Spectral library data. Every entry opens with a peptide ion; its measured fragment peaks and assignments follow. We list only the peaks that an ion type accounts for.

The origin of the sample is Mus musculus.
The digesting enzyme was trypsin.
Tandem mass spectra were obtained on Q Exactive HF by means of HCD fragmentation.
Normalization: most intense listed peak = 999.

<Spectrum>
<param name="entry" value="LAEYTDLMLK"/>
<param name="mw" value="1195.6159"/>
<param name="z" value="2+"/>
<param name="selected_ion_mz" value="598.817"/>
<mz>102.055 104.054 129.103 130.087 136.076 147.113 157.134 185.129 260.196 314.172 391.238 504.322 619.352 720.397 883.461 994.488 1012.504 1083.544</mz>
<i>287 139 507 311 405 611 999 853 209 144 192 166 178 368 486 152 611 382</i>
<ion>"imm(E)" "imm(M)" "y1-H2O" "y1-NH3" "imm(Y)" "y1" "a2" "b2" "y2" "b3" "y3" "y4" "y5" "y6" "y7" "y8-H2O" "y8" "y9"</ion>
</Spectrum>
Confidence: 99%

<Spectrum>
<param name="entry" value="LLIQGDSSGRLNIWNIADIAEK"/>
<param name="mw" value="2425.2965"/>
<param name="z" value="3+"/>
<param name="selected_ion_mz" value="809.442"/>
<mz>101.071 129.102 130.087 147.113 159.092 185.129 199.181 227.175 242.150 258.144 276.155 340.260 347.193 355.236 414.202 460.277 575.305 646.343 759.428 850.462 873.471 893.979 951.494 971.492 980.002 1035.032 1035.521 1044.031 1059.547 1100.575</mz>
<i>109 155 130 215 170 55 814 999 222 108 119 95 216 55 59 228 103 185 87 55 180 181 89 75 687 72 280 363 139 290</i>
<ion>"imm(Q)" "y1-H2O" "y1-NH3" "y1" "imm(W)" "internal IA" "a2" "b2" "internal IQ" "y2-H2O" "y2" "b3" "y3" "internal LIQ" "internal IQGD" "y4" "y5" "y6" "y7" "y15^2" "y8" "y16^2" "y17^2" "y18-NH3^2" "y18^2" "y19-H2O^2" "y19-NH3^2" "y19^2" "y9" "y20^2"</ion>
</Spectrum>
Confidence: 99%

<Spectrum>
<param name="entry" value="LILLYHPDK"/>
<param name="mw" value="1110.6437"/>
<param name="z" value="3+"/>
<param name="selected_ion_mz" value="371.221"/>
<mz>110.072 129.102 130.087 136.076 147.113 199.180 213.088 227.175 235.119 248.630 262.140 273.136 301.129 330.164 341.182 350.148 359.193 386.707 414.215 443.244 478.240 496.250 659.315 772.400 885.489</mz>
<i>230 215 177 110 233 999 52 259 50 28 95 22 159 17 64 24 552 28 190 24 89 110 295 248 59</i>
<ion>"imm(H)" "y1-H2O" "y1-NH3" "imm(Y)" "y1" "a2" "internal PD" "b2" "internal HP" "y4^2" "y2" "internal YH-CO" "internal YH" "y5^2" "y3-H2O" "internal HPD" "y3" "y6^2" "internal LYH" "y7^2" "y4-H2O" "y4" "y5" "y6" "y7"</ion>
</Spectrum>
Confidence: 99%

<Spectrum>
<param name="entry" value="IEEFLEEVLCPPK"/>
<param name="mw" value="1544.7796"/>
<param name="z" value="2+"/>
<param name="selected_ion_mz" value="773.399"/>
<mz>102.055 120.081 129.103 130.086 147.113 215.139 243.134 244.166 259.091 341.219 372.177 390.204 406.161 444.229 519.245 557.314 656.386 785.423 914.468 1027.554 1174.618 1303.665</mz>
<i>224 493 249 125 209 539 642 209 121 999 264 60 74 238 91 87 88 146 306 245 173 199</i>
<ion>"imm(E)" "imm(F)" "y1-H2O" "y1-NH3" "y1" "a2" "b2" "y2" "internal EE" "y3" "b3" "internal EFL" "internal EEF" "y4" "b4" "y5" "y6" "y7" "y8" "y9" "y10" "y11"</ion>
</Spectrum>
Confidence: 99%